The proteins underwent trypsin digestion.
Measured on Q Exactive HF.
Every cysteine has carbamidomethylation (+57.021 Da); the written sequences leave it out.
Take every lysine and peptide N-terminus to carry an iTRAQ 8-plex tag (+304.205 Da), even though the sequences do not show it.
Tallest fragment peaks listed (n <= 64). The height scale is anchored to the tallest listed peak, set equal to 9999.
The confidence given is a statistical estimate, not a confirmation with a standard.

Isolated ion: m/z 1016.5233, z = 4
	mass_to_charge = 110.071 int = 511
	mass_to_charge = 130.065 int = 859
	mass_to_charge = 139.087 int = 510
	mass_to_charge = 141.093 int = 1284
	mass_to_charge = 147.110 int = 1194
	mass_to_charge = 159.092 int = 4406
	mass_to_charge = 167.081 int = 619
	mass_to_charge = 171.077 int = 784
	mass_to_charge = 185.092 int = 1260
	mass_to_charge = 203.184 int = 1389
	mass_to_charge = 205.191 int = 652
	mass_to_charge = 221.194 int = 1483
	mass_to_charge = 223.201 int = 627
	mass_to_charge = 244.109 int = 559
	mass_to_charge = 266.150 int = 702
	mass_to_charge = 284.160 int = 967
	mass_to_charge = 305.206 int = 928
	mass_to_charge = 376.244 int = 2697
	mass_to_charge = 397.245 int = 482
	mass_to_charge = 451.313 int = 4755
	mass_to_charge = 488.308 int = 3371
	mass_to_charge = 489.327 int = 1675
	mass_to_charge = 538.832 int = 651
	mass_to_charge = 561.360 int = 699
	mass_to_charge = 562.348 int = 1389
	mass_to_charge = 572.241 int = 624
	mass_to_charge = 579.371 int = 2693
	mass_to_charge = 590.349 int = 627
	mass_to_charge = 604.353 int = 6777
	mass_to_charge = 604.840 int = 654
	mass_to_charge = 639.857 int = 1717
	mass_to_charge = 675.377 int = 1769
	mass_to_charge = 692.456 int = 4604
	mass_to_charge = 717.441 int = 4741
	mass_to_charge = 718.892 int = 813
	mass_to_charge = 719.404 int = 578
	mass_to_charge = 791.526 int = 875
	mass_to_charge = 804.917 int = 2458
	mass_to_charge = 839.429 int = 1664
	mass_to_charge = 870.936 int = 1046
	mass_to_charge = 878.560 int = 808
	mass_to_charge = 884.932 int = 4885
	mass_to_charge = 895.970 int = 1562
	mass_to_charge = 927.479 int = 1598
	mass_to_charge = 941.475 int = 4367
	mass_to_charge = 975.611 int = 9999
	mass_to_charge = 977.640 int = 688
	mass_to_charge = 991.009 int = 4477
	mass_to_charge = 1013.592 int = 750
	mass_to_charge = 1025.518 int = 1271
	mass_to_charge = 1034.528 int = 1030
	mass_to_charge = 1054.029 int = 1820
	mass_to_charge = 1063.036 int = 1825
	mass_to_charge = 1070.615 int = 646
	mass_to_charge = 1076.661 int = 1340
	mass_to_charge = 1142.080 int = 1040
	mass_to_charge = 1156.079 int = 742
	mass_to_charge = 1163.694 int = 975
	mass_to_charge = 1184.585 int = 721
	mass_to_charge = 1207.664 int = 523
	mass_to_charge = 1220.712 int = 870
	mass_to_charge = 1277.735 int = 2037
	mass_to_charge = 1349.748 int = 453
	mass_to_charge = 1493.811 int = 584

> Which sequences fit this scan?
{"AIDIPAQGHAASGDCIVSGWGTTSEGGSTPSVLQK": 0.99}

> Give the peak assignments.
110.07: H immonium, 159.09: W immonium, 167.08: PS-H2O internal, 185.09: PS internal, 244.11: GW internal, 266.15: PSV-H2O internal, 284.16: PSV internal, 376.24: b1, 397.25: PSVL internal, 451.31: y1, 488.31: y6 2+, 489.33: b2, 538.83: y7 2+, 562.35: y2-NH3, 579.37: y2, 604.35: b3, 639.86: b10 2+, 675.38: b11 2+, 692.46: y3, 717.44: b4, 718.89: b12 2+, 791.53: y4, 804.92: b14 2+, 878.56: y5, 884.93: b15 2+, 941.48: b16 2+, 975.61: y6, 991.01: b17 2+, 1013.59: b7, 1025.52: b18-H2O 2+, 1034.53: b18 2+, 1054.03: b19-H2O 2+, 1063.04: b19 2+, 1070.62: b8, 1076.66: y7, 1156.08: b20 2+, 1163.69: y8, 1184.59: b21 2+, 1207.66: b9, 1220.71: y9, 1277.74: y10, 1349.75: b11, 1493.81: b13

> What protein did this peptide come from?
Trypsin (C7M84_012957, A0A3R7M720), residues 144 to 178; the same sequence is also encoded elsewhere (other genes: 5).

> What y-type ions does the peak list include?
y1, y2, y3, y4, y5, y6, y7, y8, y9 and y10.